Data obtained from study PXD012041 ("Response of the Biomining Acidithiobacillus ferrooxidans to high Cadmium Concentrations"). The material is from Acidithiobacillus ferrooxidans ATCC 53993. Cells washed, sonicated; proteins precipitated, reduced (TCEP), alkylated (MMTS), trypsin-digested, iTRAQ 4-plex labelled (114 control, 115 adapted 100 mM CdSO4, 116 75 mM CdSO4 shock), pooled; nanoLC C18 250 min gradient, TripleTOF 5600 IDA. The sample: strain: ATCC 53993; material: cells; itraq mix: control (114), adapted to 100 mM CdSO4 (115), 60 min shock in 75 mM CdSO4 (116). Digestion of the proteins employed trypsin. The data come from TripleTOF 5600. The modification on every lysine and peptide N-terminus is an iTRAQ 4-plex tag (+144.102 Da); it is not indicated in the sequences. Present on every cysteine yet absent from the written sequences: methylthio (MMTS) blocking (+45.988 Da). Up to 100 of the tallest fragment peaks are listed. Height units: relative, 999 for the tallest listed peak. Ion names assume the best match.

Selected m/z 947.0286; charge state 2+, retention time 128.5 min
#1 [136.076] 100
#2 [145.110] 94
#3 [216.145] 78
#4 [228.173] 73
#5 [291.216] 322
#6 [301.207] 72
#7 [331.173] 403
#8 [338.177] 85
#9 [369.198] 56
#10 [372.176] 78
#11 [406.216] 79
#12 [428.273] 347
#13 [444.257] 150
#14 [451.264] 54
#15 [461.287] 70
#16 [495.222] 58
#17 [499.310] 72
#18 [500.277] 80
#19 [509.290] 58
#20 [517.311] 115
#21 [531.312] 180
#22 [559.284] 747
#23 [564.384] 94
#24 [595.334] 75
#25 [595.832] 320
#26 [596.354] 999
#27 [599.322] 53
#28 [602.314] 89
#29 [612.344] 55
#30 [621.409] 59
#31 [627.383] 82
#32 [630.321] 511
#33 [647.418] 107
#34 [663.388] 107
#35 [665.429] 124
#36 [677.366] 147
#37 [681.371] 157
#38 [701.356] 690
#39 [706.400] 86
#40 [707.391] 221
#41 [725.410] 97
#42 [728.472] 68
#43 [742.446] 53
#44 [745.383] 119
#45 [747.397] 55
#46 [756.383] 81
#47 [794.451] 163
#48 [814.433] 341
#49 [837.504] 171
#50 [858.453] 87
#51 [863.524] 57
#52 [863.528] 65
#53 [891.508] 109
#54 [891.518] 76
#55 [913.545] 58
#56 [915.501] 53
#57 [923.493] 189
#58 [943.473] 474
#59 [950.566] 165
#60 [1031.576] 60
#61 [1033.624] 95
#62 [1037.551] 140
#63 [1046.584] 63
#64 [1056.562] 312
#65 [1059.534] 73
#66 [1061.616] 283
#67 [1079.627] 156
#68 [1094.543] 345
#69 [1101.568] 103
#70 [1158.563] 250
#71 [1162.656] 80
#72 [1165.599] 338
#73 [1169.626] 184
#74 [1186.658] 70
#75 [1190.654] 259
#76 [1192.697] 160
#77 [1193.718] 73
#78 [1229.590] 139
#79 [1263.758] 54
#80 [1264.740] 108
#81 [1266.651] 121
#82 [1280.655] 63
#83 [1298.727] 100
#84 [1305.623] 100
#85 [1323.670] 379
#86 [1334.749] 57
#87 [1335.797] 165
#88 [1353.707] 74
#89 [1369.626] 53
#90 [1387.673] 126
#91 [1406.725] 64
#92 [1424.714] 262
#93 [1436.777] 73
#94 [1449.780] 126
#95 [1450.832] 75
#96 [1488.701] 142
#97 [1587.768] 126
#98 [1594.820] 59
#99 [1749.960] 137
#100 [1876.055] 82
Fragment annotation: 291.216: y1 +K, 428.273: y2 +H, 499.310: y3 +A, 596.354: y4 +P, 837.504: y6 +LQ, 1079.627: y8 +EL, 1192.697: y9 +L, 1263.758: y10 +A, 725.410: y12++ +DA, 216.145: b1 +A, 331.173: b2 +D, 444.257: b3 +L, 559.284: b4 +D, 630.321: b5 +A, 701.356: b6 +A, 814.433: b7 +L, 943.473: b8 +E, 1056.562: b9 +L, 707.391: y5-NH3, 1061.616: y8-H2O, 531.312: y8-H2O++, 145.110: cleaved tag
Top hit: ADLDAALELLQPAHK, probability 99%
Theoretical neutral mass: 1892.0611 Da
Bonds covered: 13 of 14
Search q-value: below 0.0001
From protein: 5-methyltetrahydropteroyltriglutamate--homocysteine methyltransferase (metE, B5ELU7)
Location: 323-337
Neutral mass: 1892.043 Da
Order not shown by the fragments: L10-Q11